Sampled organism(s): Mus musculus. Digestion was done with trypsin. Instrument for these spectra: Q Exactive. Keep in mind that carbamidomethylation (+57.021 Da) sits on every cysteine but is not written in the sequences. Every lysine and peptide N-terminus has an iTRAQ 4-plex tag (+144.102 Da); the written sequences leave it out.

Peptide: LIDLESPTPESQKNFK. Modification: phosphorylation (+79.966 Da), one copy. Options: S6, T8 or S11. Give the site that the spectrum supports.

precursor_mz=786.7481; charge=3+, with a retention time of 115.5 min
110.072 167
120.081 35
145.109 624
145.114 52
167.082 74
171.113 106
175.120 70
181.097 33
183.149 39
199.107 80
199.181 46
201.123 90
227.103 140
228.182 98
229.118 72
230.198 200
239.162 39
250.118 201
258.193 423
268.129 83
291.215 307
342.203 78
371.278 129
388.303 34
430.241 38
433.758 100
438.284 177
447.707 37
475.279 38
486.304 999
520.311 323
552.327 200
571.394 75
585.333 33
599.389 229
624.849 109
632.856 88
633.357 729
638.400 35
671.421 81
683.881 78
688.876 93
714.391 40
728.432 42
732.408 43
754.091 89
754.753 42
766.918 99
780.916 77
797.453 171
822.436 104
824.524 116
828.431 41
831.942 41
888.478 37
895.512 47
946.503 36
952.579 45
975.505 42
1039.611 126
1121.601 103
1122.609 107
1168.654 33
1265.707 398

The modification must be on S6, not on T8, to fit y9(2+) at 683.881 and y10(2+) at 732.408. What is seen for y6(2+) at 520.311, y8(2+) at 633.357 and y8 at 1265.707 fits S6 and does not fit S11. It is on S6, making the peptide LIDLES(ph)PTPESQKNFK.

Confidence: 99%
Interpreted peaks:
* 120.081 = imm(F)
* 145.109 = tag ion
* 171.113 = internal PT-CO
* 181.097 = internal PT-H2O
* 199.107 = internal PT
* 201.123 = internal ID-CO
* 227.103 = internal PE
* 229.118 = internal ID
* 230.198 = a1
* 258.193 = b1
* 291.215 = y1
* 342.203 = internal IDL
* 371.278 = b2
* 438.284 = y2
* 486.304 = b3
* 520.311 = y6(2+)
* 552.327 = y3
* 571.394 = a4
* 599.389 = b4
* 624.849 = y8-NH3(2+)
* 633.357 = y8(2+)
* 683.881 = y9(2+)
* 714.391 = internal PESQK
* 728.432 = b5
* 732.408 = y10(2+)
* 754.091 = p-H3PO4(3+)
* 766.918 = y11-H3PO4(2+)
* 797.453 = b6-H3PO4
* 824.524 = y4
* 828.431 = internal PESQKN
* 952.579 = y5
* 1039.611 = y6
* 1168.654 = y7
* 1265.707 = y8